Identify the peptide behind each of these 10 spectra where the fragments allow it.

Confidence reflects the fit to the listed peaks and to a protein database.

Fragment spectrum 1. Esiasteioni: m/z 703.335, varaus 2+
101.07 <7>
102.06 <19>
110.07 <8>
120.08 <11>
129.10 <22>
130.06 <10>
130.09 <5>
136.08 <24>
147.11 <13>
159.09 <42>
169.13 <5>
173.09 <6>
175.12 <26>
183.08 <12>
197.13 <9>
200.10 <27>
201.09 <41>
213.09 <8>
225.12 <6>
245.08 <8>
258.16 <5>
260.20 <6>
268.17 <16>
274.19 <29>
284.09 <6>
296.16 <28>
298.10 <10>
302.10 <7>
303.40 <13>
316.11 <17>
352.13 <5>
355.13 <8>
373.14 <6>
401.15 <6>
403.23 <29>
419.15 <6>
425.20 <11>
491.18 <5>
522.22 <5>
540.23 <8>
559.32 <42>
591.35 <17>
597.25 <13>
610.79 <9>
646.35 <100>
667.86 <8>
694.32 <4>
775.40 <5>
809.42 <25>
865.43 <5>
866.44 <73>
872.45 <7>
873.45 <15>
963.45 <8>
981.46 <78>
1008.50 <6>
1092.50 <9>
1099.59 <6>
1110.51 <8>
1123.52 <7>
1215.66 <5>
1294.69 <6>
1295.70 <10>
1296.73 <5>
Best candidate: [Glu->pyro-Glu]-ELAEDGYSGVEVR 75%
Measured neutral mass: 1404.655 Da
What each peak is:
101.07 <7> <n/a>
102.06 <19> <imm. E>
110.07 <8> <n/a>
120.08 <11> <n/a>
129.10 <22> <n/a>
130.06 <10> <n/a>
130.09 <5> <n/a>
136.08 <24> <imm. Y>
147.11 <13> <n/a>
159.09 <42> <n/a>
169.13 <5> <n/a>
173.09 <6> <internal-AE-CO>
175.12 <26> <y1>
183.08 <12> <internal-AE-H2O>
197.13 <9> <a2>
200.10 <27> <n/a>
201.09 <41> <internal-AE>
213.09 <8> <n/a>
225.12 <6> <b2>
245.08 <8> <internal-ED>
258.16 <5> <n/a>
260.20 <6> <n/a>
268.17 <16> <a3>
274.19 <29> <y2>
284.09 <6> <internal-EDG-H2O>
296.16 <28> <b3>
298.10 <10> <internal-AED-H2O>
302.10 <7> <internal-EDG>
303.40 <13> <n/a>
316.11 <17> <internal-AED>
352.13 <5> <n/a>
355.13 <8> <n/a>
373.14 <6> <internal-AEDG>
401.15 <6> <n/a>
403.23 <29> <y3>
419.15 <6> <n/a>
425.20 <11> <b4>
491.18 <5> <n/a>
522.22 <5> <b5-H2O>
540.23 <8> <b5>
559.32 <42> <y5>
591.35 <17> <n/a>
597.25 <13> <b6>
610.79 <9> <n/a>
646.35 <100> <y6>
667.86 <8> <n/a>
694.32 <4> <p-H2O++>
775.40 <5> <n/a>
809.42 <25> <y7>
865.43 <5> <n/a>
866.44 <73> <y8>
872.45 <7> <n/a>
873.45 <15> <n/a>
963.45 <8> <y9-H2O>
981.46 <78> <y9>
1008.50 <6> <n/a>
1092.50 <9> <y10-H2O>
1099.59 <6> <n/a>
1110.51 <8> <y10>
1123.52 <7> <n/a>
1215.66 <5> <n/a>
1294.69 <6> <n/a>
1295.70 <10> <n/a>
1296.73 <5> <n/a>

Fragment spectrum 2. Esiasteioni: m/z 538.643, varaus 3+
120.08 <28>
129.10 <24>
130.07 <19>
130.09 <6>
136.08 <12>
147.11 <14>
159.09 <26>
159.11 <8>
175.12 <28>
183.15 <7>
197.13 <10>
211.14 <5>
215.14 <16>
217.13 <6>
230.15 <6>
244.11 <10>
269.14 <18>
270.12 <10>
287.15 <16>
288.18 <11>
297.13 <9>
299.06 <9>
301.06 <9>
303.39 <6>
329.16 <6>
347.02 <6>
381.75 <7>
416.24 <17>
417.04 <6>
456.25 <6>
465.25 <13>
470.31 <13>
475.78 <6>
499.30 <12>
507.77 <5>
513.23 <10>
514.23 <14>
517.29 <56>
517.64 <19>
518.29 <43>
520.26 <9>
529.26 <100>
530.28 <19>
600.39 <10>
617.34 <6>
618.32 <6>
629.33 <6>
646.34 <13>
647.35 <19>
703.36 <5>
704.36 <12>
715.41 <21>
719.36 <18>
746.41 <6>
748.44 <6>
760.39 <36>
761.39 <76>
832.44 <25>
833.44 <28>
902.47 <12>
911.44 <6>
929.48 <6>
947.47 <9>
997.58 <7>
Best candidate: RVTIM[Oxidation]PK[Carbamidomethyl]DIQLAR 40%
Measured neutral mass: 1612.907 Da
What each peak is:
120.08 <28> <n/a>
129.10 <24> <n/a>
130.07 <19> <n/a>
130.09 <6> <n/a>
136.08 <12> <n/a>
147.11 <14> <n/a>
159.09 <26> <n/a>
159.11 <8> <n/a>
175.12 <28> <y1>
183.15 <7> <n/a>
197.13 <10> <n/a>
211.14 <5> <n/a>
215.14 <16> <n/a>
217.13 <6> <n/a>
230.15 <6> <n/a>
244.11 <10> <n/a>
269.14 <18> <n/a>
270.12 <10> <n/a>
287.15 <16> <n/a>
288.18 <11> <n/a>
297.13 <9> <n/a>
299.06 <9> <n/a>
301.06 <9> <n/a>
303.39 <6> <n/a>
329.16 <6> <n/a>
347.02 <6> <n/a>
381.75 <7> <n/a>
416.24 <17> <n/a>
417.04 <6> <n/a>
456.25 <6> <n/a>
465.25 <13> <n/a>
470.31 <13> <b4>
475.78 <6> <n/a>
499.30 <12> <y8++>
507.77 <5> <b8++>
513.23 <10> <n/a>
514.23 <14> <n/a>
517.29 <56> <n/a>
517.64 <19> <n/a>
518.29 <43> <n/a>
520.26 <9> <n/a>
529.26 <100> <n/a>
530.28 <19> <n/a>
600.39 <10> <y5>
617.34 <6> <b5>
618.32 <6> <n/a>
629.33 <6> <n/a>
646.34 <13> <n/a>
647.35 <19> <n/a>
703.36 <5> <n/a>
704.36 <12> <n/a>
715.41 <21> <y6>
719.36 <18> <n/a>
746.41 <6> <n/a>
748.44 <6> <n/a>
760.39 <36> <n/a>
761.39 <76> <n/a>
832.44 <25> <n/a>
833.44 <28> <n/a>
902.47 <12> <n/a>
911.44 <6> <n/a>
929.48 <6> <n/a>
947.47 <9> <n/a>
997.58 <7> <y8>

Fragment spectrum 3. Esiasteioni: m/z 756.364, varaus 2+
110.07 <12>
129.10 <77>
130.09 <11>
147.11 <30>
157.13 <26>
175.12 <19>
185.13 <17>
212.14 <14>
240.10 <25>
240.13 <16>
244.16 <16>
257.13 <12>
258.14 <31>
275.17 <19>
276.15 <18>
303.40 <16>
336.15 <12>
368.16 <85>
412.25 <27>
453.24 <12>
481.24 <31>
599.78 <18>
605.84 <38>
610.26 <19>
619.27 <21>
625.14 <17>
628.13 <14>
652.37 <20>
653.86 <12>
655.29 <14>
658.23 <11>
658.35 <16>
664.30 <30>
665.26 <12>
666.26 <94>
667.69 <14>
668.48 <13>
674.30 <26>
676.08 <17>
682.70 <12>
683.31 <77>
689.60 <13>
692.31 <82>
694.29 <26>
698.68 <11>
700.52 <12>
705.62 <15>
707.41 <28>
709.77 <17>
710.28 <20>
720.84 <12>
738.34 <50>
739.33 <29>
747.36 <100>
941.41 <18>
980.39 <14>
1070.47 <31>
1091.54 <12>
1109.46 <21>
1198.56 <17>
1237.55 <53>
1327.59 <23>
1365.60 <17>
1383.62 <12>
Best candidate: ALEKEEEEEKQK with a sodium ion in place of a proton (+21.982 Da) (unlocalised) 90%
Protein: Pre-mRNA-processing factor 40 homolog A (PRPF40A, O75400) | Location: 587-598 | Measured neutral mass: 1510.713 Da
What each peak is:
110.07 <12> <n/a>
129.10 <77> <y1-H2O>
130.09 <11> <y1-NH3>
147.11 <30> <y1>
157.13 <26> <a2>
175.12 <19> <n/a>
185.13 <17> <b2>
212.14 <14> <n/a>
240.10 <25> <n/a>
240.13 <16> <n/a>
244.16 <16> <n/a>
257.13 <12> <n/a>
258.14 <31> <y2-NH3>
275.17 <19> <y2>
276.15 <18> <n/a>
303.40 <16> <n/a>
336.15 <12> <n/a>
368.16 <85> <n/a>
412.25 <27> <n/a>
453.24 <12> <n/a>
481.24 <31> <n/a>
599.78 <18> <y9++>
605.84 <38> <n/a>
610.26 <19> <b10-H2O++>
619.27 <21> <b10++>
625.14 <17> <n/a>
628.13 <14> <n/a>
652.37 <20> <n/a>
653.86 <12> <n/a>
655.29 <14> <y10-H2O++>
658.23 <11> <n/a>
658.35 <16> <n/a>
664.30 <30> <y10++>
665.26 <12> <n/a>
666.26 <94> <n/a>
667.69 <14> <n/a>
668.48 <13> <n/a>
674.30 <26> <b11-H2O++>
676.08 <17> <n/a>
682.70 <12> <n/a>
683.31 <77> <b11++>
689.60 <13> <n/a>
692.31 <82> <n/a>
694.29 <26> <n/a>
698.68 <11> <n/a>
700.52 <12> <n/a>
705.62 <15> <n/a>
707.41 <28> <n/a>
709.77 <17> <n/a>
710.28 <20> <n/a>
720.84 <12> <y11++>
738.34 <50> <n/a>
739.33 <29> <n/a>
747.36 <100> <p-H2O++>
941.41 <18> <y7>
980.39 <14> <n/a>
1070.47 <31> <y8>
1091.54 <12> <n/a>
1109.46 <21> <b9>
1198.56 <17> <y9>
1237.55 <53> <b10>
1327.59 <23> <y10>
1365.60 <17> <b11>
1383.62 <12> <n/a>

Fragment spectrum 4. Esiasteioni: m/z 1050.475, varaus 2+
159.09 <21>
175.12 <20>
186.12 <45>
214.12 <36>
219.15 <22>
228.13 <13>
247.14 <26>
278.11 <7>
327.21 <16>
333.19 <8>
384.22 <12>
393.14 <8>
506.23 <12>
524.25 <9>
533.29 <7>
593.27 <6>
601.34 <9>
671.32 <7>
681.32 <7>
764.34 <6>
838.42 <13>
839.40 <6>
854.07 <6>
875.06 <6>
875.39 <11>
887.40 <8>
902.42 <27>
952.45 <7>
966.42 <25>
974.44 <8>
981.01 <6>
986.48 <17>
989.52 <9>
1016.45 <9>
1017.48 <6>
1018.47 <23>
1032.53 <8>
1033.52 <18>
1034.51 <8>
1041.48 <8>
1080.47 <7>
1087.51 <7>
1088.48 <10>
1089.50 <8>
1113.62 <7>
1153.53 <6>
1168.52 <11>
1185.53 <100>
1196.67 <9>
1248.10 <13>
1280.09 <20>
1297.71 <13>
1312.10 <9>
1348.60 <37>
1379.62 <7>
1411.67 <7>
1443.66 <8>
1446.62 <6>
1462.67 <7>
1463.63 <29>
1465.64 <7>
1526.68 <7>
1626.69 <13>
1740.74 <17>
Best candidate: FVINYDYPNSSED[Dehydrated]YVHR 80%
Measured neutral mass: 2098.935 Da
What each peak is:
159.09 <21> <n/a>
175.12 <20> <y1>
186.12 <45> <n/a>
214.12 <36> <n/a>
219.15 <22> <a2>
228.13 <13> <n/a>
247.14 <26> <b2>
278.11 <7> <n/a>
327.21 <16> <internal-VIN>
333.19 <8> <n/a>
384.22 <12> <n/a>
393.14 <8> <internal-NYD>
506.23 <12> <internal-INYD>
524.25 <9> <n/a>
533.29 <7> <n/a>
593.27 <6> <y10++>
601.34 <9> <n/a>
671.32 <7> <y5>
681.32 <7> <n/a>
764.34 <6> <n/a>
838.42 <13> <n/a>
839.40 <6> <n/a>
854.07 <6> <n/a>
875.06 <6> <n/a>
875.39 <11> <n/a>
887.40 <8> <y7>
902.42 <27> <n/a>
952.45 <7> <n/a>
966.42 <25> <n/a>
974.44 <8> <y8>
981.01 <6> <n/a>
986.48 <17> <n/a>
989.52 <9> <n/a>
1016.45 <9> <n/a>
1017.48 <6> <n/a>
1018.47 <23> <n/a>
1032.53 <8> <n/a>
1033.52 <18> <n/a>
1034.51 <8> <n/a>
1041.48 <8> <p-H2O++>
1080.47 <7> <n/a>
1087.51 <7> <n/a>
1088.48 <10> <y9>
1089.50 <8> <n/a>
1113.62 <7> <n/a>
1153.53 <6> <n/a>
1168.52 <11> <n/a>
1185.53 <100> <y10>
1196.67 <9> <n/a>
1248.10 <13> <n/a>
1280.09 <20> <n/a>
1297.71 <13> <n/a>
1312.10 <9> <n/a>
1348.60 <37> <y11>
1379.62 <7> <n/a>
1411.67 <7> <n/a>
1443.66 <8> <n/a>
1446.62 <6> <n/a>
1462.67 <7> <n/a>
1463.63 <29> <y12>
1465.64 <7> <n/a>
1526.68 <7> <n/a>
1626.69 <13> <y13>
1740.74 <17> <y14>

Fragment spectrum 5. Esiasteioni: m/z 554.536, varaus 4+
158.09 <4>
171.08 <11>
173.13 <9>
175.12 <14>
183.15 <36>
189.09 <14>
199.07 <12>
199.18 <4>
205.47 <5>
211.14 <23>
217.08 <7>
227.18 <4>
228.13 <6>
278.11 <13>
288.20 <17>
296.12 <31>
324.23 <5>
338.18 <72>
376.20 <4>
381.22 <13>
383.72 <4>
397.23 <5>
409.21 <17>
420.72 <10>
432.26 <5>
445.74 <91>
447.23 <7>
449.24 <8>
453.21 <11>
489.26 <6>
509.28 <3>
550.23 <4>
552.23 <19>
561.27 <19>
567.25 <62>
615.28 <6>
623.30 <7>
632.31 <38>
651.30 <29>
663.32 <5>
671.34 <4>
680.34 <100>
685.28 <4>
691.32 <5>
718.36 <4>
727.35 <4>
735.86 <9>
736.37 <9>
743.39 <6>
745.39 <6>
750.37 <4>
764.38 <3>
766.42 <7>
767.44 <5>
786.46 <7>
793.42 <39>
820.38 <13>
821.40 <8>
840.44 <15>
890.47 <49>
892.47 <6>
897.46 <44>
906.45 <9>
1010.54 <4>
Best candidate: KKVW[Oxidation]LDPNETNEIANANSR 35%
Measured neutral mass: 2214.115 Da
What each peak is:
158.09 <4> <y1-NH3>
171.08 <11> <n/a>
173.13 <9> <n/a>
175.12 <14> <y1>
183.15 <36> <n/a>
189.09 <14> <n/a>
199.07 <12> <n/a>
199.18 <4> <n/a>
205.47 <5> <n/a>
211.14 <23> <n/a>
217.08 <7> <n/a>
227.18 <4> <n/a>
228.13 <6> <n/a>
278.11 <13> <n/a>
288.20 <17> <n/a>
296.12 <31> <n/a>
324.23 <5> <n/a>
338.18 <72> <n/a>
376.20 <4> <y3>
381.22 <13> <n/a>
383.72 <4> <n/a>
397.23 <5> <n/a>
409.21 <17> <n/a>
420.72 <10> <n/a>
432.26 <5> <n/a>
445.74 <91> <n/a>
447.23 <7> <y4>
449.24 <8> <n/a>
453.21 <11> <n/a>
489.26 <6> <n/a>
509.28 <3> <n/a>
550.23 <4> <n/a>
552.23 <19> <n/a>
561.27 <19> <y5>
567.25 <62> <n/a>
615.28 <6> <y6-NH3>
623.30 <7> <n/a>
632.31 <38> <y6>
651.30 <29> <n/a>
663.32 <5> <n/a>
671.34 <4> <b11++>
680.34 <100> <n/a>
685.28 <4> <n/a>
691.32 <5> <n/a>
718.36 <4> <n/a>
727.35 <4> <b12-NH3++>
735.86 <9> <b12++>
736.37 <9> <n/a>
743.39 <6> <n/a>
745.39 <6> <y7>
750.37 <4> <n/a>
764.38 <3> <n/a>
766.42 <7> <n/a>
767.44 <5> <n/a>
786.46 <7> <b6>
793.42 <39> <n/a>
820.38 <13> <y15-H2O++>
821.40 <8> <n/a>
840.44 <15> <n/a>
890.47 <49> <n/a>
892.47 <6> <n/a>
897.46 <44> <n/a>
906.45 <9> <n/a>
1010.54 <4> <n/a>

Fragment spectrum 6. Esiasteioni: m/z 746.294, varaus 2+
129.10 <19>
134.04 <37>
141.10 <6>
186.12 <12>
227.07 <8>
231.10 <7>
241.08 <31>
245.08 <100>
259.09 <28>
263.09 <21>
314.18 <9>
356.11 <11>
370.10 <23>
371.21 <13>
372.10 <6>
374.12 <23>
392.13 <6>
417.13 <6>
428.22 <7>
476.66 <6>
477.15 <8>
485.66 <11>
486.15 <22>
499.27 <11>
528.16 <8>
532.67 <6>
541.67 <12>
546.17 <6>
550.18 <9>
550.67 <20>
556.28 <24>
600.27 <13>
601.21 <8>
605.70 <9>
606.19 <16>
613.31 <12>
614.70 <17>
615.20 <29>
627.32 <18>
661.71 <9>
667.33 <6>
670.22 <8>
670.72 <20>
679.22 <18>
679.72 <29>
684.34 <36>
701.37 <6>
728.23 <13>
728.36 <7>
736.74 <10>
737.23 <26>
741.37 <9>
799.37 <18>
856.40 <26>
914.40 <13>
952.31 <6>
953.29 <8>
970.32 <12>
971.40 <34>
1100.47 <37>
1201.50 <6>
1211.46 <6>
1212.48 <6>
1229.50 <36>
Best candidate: none found
Measured neutral mass: 1490.573 Da

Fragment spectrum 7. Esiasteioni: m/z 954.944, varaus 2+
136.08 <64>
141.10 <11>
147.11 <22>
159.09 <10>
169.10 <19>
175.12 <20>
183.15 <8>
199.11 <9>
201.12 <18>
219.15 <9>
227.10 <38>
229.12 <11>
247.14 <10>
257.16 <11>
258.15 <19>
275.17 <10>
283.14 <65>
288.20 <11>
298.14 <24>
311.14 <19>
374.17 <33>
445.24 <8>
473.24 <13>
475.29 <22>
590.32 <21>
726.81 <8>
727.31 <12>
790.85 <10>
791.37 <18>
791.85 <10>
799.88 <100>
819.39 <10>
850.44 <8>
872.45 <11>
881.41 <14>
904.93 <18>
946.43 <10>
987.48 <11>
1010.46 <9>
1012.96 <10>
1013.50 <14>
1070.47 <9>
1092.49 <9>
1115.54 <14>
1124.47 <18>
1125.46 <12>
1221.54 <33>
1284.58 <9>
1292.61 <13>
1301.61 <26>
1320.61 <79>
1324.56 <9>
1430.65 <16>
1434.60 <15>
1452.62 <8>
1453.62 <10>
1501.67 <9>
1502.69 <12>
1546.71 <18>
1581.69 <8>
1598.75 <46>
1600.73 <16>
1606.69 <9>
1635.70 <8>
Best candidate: FYPAEWQDFLDSLQK with a sodium ion in place of a proton (+21.982 Da) (unlocalised) 90%
Protein: Nucleolar protein 16 (NOP16, Q9Y3C1) | Location: 158-172 | Measured neutral mass: 1907.873 Da
What each peak is:
136.08 <64> <imm. Y>
141.10 <11> <internal-PA-CO>
147.11 <22> <y1>
159.09 <10> <imm. W>
169.10 <19> <internal-PA>
175.12 <20> <n/a>
183.15 <8> <n/a>
199.11 <9> <n/a>
201.12 <18> <internal-SL>
219.15 <9> <n/a>
227.10 <38> <n/a>
229.12 <11> <internal-LD>
247.14 <10> <n/a>
257.16 <11> <y2-H2O>
258.15 <19> <y2-NH3>
275.17 <10> <y2>
283.14 <65> <a2>
288.20 <11> <n/a>
298.14 <24> <internal-PAE>
311.14 <19> <b2>
374.17 <33> <n/a>
445.24 <8> <n/a>
473.24 <13> <n/a>
475.29 <22> <y4>
590.32 <21> <y5>
726.81 <8> <n/a>
727.31 <12> <n/a>
790.85 <10> <n/a>
791.37 <18> <y13-NH3++>
791.85 <10> <n/a>
799.88 <100> <y13++>
819.39 <10> <n/a>
850.44 <8> <n/a>
872.45 <11> <n/a>
881.41 <14> <y14++>
904.93 <18> <n/a>
946.43 <10> <p-NH3++>
987.48 <11> <y8>
1010.46 <9> <n/a>
1012.96 <10> <n/a>
1013.50 <14> <n/a>
1070.47 <9> <n/a>
1092.49 <9> <n/a>
1115.54 <14> <y9>
1124.47 <18> <n/a>
1125.46 <12> <n/a>
1221.54 <33> <n/a>
1284.58 <9> <y10-NH3>
1292.61 <13> <n/a>
1301.61 <26> <y10>
1320.61 <79> <n/a>
1324.56 <9> <n/a>
1430.65 <16> <y11>
1434.60 <15> <b11>
1452.62 <8> <n/a>
1453.62 <10> <n/a>
1501.67 <9> <y12>
1502.69 <12> <n/a>
1546.71 <18> <n/a>
1581.69 <8> <n/a>
1598.75 <46> <y13>
1600.73 <16> <n/a>
1606.69 <9> <n/a>
1635.70 <8> <n/a>

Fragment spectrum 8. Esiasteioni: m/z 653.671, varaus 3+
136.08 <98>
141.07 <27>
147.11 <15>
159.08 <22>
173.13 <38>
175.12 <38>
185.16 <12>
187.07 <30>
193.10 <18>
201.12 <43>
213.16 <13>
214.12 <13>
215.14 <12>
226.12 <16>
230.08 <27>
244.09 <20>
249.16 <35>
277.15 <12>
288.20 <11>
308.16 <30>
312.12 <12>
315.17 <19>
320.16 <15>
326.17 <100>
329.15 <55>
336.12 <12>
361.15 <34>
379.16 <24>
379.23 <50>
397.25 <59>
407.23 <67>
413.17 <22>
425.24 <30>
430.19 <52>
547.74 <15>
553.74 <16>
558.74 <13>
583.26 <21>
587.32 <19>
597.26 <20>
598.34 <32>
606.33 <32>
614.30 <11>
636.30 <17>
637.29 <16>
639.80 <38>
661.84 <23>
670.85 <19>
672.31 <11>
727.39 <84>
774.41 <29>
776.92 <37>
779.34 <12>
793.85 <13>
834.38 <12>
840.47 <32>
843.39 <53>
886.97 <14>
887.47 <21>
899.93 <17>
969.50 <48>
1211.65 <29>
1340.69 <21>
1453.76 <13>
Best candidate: ADGYVLEGK[Carbamidomethyl]ELEFYLR 70%
Measured neutral mass: 1957.991 Da
What each peak is:
136.08 <98> <imm. Y>
141.07 <27> <n/a>
147.11 <15> <n/a>
159.08 <22> <a2>
173.13 <38> <n/a>
175.12 <38> <y1>
185.16 <12> <n/a>
187.07 <30> <b2>
193.10 <18> <n/a>
201.12 <43> <n/a>
213.16 <13> <n/a>
214.12 <13> <n/a>
215.14 <12> <n/a>
226.12 <16> <n/a>
230.08 <27> <n/a>
244.09 <20> <b3>
249.16 <35> <n/a>
277.15 <12> <n/a>
288.20 <11> <y2>
308.16 <30> <n/a>
312.12 <12> <n/a>
315.17 <19> <n/a>
320.16 <15> <internal-GYV>
326.17 <100> <n/a>
329.15 <55> <n/a>
336.12 <12> <internal-DGY>
361.15 <34> <n/a>
379.16 <24> <n/a>
379.23 <50> <n/a>
397.25 <59> <n/a>
407.23 <67> <n/a>
413.17 <22> <n/a>
425.24 <30> <n/a>
430.19 <52> <n/a>
547.74 <15> <n/a>
553.74 <16> <n/a>
558.74 <13> <n/a>
583.26 <21> <n/a>
587.32 <19> <n/a>
597.26 <20> <n/a>
598.34 <32> <y4>
606.33 <32> <y9++>
614.30 <11> <n/a>
636.30 <17> <n/a>
637.29 <16> <n/a>
639.80 <38> <n/a>
661.84 <23> <y10-H2O++>
670.85 <19> <y10++>
672.31 <11> <n/a>
727.39 <84> <y5>
774.41 <29> <n/a>
776.92 <37> <y12++>
779.34 <12> <n/a>
793.85 <13> <n/a>
834.38 <12> <n/a>
840.47 <32> <y6>
843.39 <53> <n/a>
886.97 <14> <y14++>
887.47 <21> <y14++ isotope>
899.93 <17> <n/a>
969.50 <48> <y7>
1211.65 <29> <y9>
1340.69 <21> <y10>
1453.76 <13> <y11>

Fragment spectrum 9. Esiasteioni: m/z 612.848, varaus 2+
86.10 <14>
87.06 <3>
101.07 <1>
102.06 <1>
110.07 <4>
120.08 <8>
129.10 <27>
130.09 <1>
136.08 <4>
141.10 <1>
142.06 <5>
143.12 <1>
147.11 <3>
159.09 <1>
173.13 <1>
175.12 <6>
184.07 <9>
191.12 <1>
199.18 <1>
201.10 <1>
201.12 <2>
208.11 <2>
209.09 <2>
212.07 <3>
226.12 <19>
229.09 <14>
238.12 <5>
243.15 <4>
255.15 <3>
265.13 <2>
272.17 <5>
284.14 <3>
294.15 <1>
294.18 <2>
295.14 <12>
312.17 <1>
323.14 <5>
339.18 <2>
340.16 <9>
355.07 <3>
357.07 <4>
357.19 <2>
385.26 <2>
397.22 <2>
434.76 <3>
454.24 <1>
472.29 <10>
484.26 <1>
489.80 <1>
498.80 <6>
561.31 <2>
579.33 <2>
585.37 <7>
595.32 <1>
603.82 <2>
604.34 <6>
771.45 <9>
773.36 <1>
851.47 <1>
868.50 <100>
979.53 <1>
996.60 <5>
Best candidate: [Carbamidomethyl]-GNKPWISLPR 70%
Measured neutral mass: 1223.681 Da
What each peak is:
86.10 <14> <imm. L/I>
87.06 <3> <a1>
101.07 <1> <n/a>
102.06 <1> <n/a>
110.07 <4> <n/a>
120.08 <8> <n/a>
129.10 <27> <n/a>
130.09 <1> <n/a>
136.08 <4> <n/a>
141.10 <1> <n/a>
142.06 <5> <n/a>
143.12 <1> <n/a>
147.11 <3> <n/a>
159.09 <1> <imm. W>
173.13 <1> <internal-IS-CO>
175.12 <6> <y1>
184.07 <9> <n/a>
191.12 <1> <n/a>
199.18 <1> <n/a>
201.10 <1> <a2>
201.12 <2> <internal-IS>
208.11 <2> <n/a>
209.09 <2> <n/a>
212.07 <3> <b2-NH3>
226.12 <19> <n/a>
229.09 <14> <b2>
238.12 <5> <n/a>
243.15 <4> <internal-NK>
255.15 <3> <y2-NH3>
265.13 <2> <n/a>
272.17 <5> <y2>
284.14 <3> <internal-PW>
294.15 <1> <n/a>
294.18 <2> <n/a>
295.14 <12> <n/a>
312.17 <1> <n/a>
323.14 <5> <n/a>
339.18 <2> <b3-H2O>
340.16 <9> <b3-NH3>
355.07 <3> <n/a>
357.07 <4> <n/a>
357.19 <2> <b3>
385.26 <2> <y3>
397.22 <2> <internal-PWI>
434.76 <3> <y7++>
454.24 <1> <b4>
472.29 <10> <y4>
484.26 <1> <internal-PWIS>
489.80 <1> <y8-H2O++>
498.80 <6> <y8++>
561.31 <2> <n/a>
579.33 <2> <n/a>
585.37 <7> <y5>
595.32 <1> <n/a>
603.82 <2> <n/a>
604.34 <6> <p-NH3++>
771.45 <9> <y6>
773.36 <1> <n/a>
851.47 <1> <n/a>
868.50 <100> <y7>
979.53 <1> <n/a>
996.60 <5> <y8>

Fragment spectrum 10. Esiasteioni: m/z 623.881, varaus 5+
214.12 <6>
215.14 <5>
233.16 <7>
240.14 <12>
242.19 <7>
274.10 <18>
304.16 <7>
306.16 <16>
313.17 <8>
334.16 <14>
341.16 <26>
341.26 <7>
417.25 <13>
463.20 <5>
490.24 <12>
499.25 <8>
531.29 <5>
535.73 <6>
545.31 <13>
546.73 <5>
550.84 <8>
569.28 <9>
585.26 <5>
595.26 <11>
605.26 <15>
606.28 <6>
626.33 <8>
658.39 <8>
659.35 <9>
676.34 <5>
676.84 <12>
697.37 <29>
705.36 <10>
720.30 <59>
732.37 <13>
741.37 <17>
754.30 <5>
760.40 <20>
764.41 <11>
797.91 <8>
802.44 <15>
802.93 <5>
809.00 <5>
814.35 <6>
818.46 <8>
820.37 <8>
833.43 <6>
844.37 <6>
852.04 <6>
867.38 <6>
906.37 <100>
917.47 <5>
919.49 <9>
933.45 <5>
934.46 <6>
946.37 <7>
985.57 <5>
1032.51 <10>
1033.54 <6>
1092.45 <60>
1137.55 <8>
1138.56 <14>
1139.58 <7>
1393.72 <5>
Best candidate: FWEVISDEHGIDPSGNYVGDSDLQLER with a potassium ion in place of a proton (+37.956 Da) (unlocalised) 40%
Measured neutral mass: 3114.369 Da
What each peak is:
214.12 <6> <n/a>
215.14 <5> <n/a>
233.16 <7> <n/a>
240.14 <12> <n/a>
242.19 <7> <n/a>
274.10 <18> <n/a>
304.16 <7> <y2>
306.16 <16> <a2>
313.17 <8> <n/a>
334.16 <14> <b2>
341.16 <26> <n/a>
341.26 <7> <n/a>
417.25 <13> <y3>
463.20 <5> <b3>
490.24 <12> <n/a>
499.25 <8> <n/a>
531.29 <5> <n/a>
535.73 <6> <y9++>
545.31 <13> <y4>
546.73 <5> <n/a>
550.84 <8> <n/a>
569.28 <9> <n/a>
585.26 <5> <y10++>
595.26 <11> <n/a>
605.26 <15> <n/a>
606.28 <6> <n/a>
626.33 <8> <n/a>
658.39 <8> <y5>
659.35 <9> <n/a>
676.34 <5> <n/a>
676.84 <12> <n/a>
697.37 <29> <n/a>
705.36 <10> <n/a>
720.30 <59> <n/a>
732.37 <13> <n/a>
741.37 <17> <n/a>
754.30 <5> <n/a>
760.40 <20> <n/a>
764.41 <11> <n/a>
797.91 <8> <n/a>
802.44 <15> <n/a>
802.93 <5> <n/a>
809.00 <5> <n/a>
814.35 <6> <y22+++>
818.46 <8> <n/a>
820.37 <8> <n/a>
833.43 <6> <n/a>
844.37 <6> <y15++>
852.04 <6> <y23+++>
867.38 <6> <n/a>
906.37 <100> <n/a>
917.47 <5> <n/a>
919.49 <9> <n/a>
933.45 <5> <n/a>
934.46 <6> <n/a>
946.37 <7> <n/a>
985.57 <5> <n/a>
1032.51 <10> <n/a>
1033.54 <6> <n/a>
1092.45 <60> <n/a>
1137.55 <8> <n/a>
1138.56 <14> <n/a>
1139.58 <7> <n/a>
1393.72 <5> <n/a>

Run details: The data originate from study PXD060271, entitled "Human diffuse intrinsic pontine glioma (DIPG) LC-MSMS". Sample origin: Homo sapiens. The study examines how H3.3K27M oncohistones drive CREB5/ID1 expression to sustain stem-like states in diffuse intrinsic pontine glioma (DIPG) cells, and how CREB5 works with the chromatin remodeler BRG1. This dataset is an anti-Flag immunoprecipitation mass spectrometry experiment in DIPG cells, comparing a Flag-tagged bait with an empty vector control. Digestion of the proteins employed trypsin. The instrument was Q Exactive HF, and the fragmentation method was HCD.